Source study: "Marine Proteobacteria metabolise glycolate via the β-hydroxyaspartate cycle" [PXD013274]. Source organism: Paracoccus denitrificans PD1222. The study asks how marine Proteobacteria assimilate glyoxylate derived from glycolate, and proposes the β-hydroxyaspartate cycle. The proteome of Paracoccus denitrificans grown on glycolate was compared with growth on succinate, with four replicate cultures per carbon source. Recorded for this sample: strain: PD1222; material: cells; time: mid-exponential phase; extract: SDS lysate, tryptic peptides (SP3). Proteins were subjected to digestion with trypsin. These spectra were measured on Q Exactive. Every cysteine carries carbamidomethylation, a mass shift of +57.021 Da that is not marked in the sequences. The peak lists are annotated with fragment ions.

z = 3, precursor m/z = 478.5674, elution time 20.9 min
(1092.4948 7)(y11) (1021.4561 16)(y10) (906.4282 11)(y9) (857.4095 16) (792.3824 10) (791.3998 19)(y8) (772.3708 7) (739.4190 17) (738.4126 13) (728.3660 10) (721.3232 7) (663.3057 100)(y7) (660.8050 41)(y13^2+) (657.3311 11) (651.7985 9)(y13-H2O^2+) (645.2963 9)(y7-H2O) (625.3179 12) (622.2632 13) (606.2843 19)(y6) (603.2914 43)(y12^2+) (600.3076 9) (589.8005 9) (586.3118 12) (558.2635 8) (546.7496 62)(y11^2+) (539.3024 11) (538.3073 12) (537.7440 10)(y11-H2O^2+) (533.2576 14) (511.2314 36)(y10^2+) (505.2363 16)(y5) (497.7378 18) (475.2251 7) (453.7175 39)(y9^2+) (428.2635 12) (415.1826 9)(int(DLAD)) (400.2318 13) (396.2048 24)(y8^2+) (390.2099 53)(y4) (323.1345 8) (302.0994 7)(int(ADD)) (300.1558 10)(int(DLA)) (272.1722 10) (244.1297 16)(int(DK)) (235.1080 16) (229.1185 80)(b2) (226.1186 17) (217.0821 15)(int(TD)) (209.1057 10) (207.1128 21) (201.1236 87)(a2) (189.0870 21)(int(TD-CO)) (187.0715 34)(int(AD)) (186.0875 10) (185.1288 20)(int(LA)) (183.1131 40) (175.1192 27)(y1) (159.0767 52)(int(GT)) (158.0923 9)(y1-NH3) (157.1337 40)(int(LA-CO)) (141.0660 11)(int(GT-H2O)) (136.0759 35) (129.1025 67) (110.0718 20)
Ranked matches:
1. LDLADDKGTDGTGR, probability 99%
Chemical formula: C57H96N18O25
Calculated mass: 1432.6794 Da
Share of listed intensity explained: 66%
Bond coverage: 11 of 13
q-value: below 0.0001
Precursor neutral mass: 1432.680 Da
Order not shown by the fragments: G11-G13